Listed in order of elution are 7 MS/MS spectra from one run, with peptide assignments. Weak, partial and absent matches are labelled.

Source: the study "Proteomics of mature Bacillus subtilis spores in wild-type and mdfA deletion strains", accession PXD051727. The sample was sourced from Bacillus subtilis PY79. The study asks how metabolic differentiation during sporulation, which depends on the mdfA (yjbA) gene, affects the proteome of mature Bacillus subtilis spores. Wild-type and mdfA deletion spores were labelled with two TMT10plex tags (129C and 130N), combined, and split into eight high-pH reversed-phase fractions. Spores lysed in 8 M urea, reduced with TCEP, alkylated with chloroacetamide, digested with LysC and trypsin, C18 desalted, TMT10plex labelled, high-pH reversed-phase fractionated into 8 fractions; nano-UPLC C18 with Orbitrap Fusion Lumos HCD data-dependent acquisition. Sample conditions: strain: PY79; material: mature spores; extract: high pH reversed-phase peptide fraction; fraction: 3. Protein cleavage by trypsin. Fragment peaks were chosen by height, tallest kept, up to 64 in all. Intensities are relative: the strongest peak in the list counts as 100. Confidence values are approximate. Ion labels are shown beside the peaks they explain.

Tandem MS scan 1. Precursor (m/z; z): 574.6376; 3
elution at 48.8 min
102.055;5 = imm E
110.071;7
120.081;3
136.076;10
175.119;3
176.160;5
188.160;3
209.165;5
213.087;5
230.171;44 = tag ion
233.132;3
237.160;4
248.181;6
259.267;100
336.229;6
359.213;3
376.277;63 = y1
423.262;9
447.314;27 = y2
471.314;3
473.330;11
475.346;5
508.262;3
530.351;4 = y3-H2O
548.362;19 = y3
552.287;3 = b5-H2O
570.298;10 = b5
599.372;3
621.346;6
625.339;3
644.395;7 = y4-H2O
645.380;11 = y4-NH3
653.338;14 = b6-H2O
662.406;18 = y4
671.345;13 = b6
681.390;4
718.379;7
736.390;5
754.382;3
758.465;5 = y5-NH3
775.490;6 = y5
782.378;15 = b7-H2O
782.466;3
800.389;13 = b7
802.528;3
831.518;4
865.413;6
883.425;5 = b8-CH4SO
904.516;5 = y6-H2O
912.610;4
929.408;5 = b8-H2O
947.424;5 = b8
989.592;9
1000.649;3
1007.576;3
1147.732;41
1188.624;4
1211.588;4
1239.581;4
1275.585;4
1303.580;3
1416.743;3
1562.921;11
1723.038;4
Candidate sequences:
1. (+42.01)-PLVSMTEM(+15.99)LNTAK(+229.16)	99%
Matched intensity: 47%; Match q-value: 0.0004

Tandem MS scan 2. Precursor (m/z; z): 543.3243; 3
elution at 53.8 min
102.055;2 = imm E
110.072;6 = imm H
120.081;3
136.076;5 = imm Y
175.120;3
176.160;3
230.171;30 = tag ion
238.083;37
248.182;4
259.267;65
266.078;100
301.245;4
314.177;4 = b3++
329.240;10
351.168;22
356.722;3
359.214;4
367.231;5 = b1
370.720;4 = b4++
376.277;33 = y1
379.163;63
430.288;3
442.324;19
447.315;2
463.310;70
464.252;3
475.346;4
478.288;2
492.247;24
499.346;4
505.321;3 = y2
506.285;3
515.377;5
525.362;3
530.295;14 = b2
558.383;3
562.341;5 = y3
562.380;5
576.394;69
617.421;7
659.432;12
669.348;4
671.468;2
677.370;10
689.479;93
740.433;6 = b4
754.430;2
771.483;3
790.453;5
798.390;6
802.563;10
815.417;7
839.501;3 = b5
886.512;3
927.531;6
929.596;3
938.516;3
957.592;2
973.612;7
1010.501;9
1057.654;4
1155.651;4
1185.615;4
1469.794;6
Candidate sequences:
1. (+229.16)-HYPLVINGEK(+229.16)	90%
Matched intensity: 14%; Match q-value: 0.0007

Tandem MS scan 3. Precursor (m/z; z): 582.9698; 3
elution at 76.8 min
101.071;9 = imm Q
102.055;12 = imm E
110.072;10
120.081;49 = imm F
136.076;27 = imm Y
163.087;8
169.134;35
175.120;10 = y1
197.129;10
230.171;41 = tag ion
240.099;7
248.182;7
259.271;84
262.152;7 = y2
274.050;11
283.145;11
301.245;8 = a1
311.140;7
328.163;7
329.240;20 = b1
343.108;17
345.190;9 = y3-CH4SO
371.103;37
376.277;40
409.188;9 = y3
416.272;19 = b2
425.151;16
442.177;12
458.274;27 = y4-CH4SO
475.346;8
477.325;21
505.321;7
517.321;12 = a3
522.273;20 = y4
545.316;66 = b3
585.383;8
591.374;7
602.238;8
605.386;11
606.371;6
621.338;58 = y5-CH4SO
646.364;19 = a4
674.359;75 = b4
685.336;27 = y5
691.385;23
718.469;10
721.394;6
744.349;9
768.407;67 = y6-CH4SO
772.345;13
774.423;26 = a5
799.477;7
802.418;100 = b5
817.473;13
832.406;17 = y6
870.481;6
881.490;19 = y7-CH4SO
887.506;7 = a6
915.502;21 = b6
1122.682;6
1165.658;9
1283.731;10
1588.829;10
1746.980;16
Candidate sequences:
1. (+229.16)-VSEEQLFYLM(+15.99)SR	99%
Matched intensity: 59%; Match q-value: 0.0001

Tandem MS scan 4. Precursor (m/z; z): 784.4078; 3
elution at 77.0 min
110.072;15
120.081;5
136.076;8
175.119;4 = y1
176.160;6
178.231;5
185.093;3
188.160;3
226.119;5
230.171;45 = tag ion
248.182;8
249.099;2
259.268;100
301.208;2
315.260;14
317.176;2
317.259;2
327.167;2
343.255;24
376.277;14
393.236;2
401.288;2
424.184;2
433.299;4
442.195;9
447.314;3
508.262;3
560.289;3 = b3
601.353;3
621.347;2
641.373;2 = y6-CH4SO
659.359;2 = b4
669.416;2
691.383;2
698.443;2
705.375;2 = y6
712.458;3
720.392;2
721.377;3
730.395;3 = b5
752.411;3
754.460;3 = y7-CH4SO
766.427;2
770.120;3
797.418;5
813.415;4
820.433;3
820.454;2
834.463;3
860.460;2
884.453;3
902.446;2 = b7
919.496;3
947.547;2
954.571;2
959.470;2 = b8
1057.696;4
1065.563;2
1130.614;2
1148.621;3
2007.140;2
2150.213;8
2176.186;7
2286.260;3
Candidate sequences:
1. (+229.16)-TNDVAGDGTTTATVLAQAM(+15.99)IR	90%
Matched intensity: 17%; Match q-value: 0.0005

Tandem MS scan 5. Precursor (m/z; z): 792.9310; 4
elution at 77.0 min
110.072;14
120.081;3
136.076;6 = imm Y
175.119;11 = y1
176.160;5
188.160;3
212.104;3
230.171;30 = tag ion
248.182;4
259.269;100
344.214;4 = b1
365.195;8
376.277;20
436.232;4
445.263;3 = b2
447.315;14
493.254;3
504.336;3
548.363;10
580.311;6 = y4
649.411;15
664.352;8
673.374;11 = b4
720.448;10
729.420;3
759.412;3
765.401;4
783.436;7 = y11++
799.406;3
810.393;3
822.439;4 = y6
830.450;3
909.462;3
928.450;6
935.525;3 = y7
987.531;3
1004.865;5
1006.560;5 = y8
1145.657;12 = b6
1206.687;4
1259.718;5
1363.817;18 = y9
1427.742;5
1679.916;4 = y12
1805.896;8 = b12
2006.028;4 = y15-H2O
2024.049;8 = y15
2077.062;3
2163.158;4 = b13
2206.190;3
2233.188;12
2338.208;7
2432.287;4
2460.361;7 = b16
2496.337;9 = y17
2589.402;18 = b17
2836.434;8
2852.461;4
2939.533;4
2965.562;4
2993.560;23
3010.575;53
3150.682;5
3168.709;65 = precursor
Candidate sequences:
1. (+229.16)-NTLDK(+229.16)DNTENSDK(+229.16)ALLEIYER	99%
Matched intensity: 38%; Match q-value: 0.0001

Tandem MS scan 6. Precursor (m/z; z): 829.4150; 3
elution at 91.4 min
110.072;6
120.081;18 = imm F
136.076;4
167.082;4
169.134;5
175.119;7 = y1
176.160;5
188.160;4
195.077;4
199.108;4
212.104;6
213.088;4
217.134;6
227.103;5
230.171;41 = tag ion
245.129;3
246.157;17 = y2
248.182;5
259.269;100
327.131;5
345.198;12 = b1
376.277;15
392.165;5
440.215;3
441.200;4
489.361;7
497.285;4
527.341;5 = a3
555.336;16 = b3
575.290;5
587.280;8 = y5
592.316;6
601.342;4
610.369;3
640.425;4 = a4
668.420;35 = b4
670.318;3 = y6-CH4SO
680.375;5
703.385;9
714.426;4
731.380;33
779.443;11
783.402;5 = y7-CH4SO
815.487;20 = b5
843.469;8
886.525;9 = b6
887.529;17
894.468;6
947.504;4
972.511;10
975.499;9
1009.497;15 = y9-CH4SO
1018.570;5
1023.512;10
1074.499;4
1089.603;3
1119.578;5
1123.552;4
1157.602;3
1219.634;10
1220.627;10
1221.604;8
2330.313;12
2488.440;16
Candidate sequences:
1. (+229.16)-DPIIFAMANPNPEIM(+15.99)PEDAR	60%
2. (+229.16)-DPIIFAM(+15.99)ANPNPEIMPEDAR	30%

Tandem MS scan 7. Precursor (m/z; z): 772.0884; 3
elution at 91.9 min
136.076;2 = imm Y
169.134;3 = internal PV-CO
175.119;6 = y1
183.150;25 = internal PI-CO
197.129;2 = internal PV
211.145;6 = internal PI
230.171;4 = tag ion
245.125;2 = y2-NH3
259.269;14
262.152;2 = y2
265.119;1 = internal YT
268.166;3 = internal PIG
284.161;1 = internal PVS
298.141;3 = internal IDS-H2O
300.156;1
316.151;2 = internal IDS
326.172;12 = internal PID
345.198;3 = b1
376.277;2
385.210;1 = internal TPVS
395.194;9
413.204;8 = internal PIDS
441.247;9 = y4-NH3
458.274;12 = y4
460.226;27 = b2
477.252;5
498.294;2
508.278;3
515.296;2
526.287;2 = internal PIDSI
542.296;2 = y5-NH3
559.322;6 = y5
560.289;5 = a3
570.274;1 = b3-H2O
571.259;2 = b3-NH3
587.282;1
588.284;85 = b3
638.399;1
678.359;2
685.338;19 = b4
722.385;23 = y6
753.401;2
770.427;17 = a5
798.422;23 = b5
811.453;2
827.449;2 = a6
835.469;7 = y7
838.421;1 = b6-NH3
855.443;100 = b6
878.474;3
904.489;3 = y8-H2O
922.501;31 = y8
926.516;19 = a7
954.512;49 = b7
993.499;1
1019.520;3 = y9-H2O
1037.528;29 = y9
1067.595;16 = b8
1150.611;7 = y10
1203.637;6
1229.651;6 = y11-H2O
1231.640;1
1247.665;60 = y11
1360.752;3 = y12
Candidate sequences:
1. (+229.16)-DDQPIGVIPIDSIYTPVSR	99%
Matched intensity: 92%; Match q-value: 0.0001